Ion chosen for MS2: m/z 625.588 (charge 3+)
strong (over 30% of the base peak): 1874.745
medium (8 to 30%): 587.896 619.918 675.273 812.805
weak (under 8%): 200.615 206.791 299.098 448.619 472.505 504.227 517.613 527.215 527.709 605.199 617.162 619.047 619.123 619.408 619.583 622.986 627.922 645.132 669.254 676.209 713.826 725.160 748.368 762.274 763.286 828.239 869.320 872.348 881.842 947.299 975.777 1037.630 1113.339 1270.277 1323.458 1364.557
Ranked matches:
* IHTGEKPY[Phospho]EC[Carbamidomethyl]SEC[Carbamidomethyl]GK - 0.75
* LHTGEKPY[Phospho]EC[Carbamidomethyl]SEC[Carbamidomethyl]GK - 0.10
Precursor neutral mass: 1873.742 Da
Peak assignments under the best match: p (1874.75), y14+++ (587.90), y13++ (812.81), p-NH3+++ (619.92), p-H2O+++ (619.58), y9++ (605.20), y10++ (669.25), y7 (869.32), y12++ (762.27), b11-H2O (1364.56)

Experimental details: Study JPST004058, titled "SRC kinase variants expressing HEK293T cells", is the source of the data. Sampled organism(s): Homo sapiens. Recorded for this sample: strain: HEK293T; material: cell lysate; extract: TiO2 phosphopeptide enrichment. Enzymatic digestion was performed using trypsin.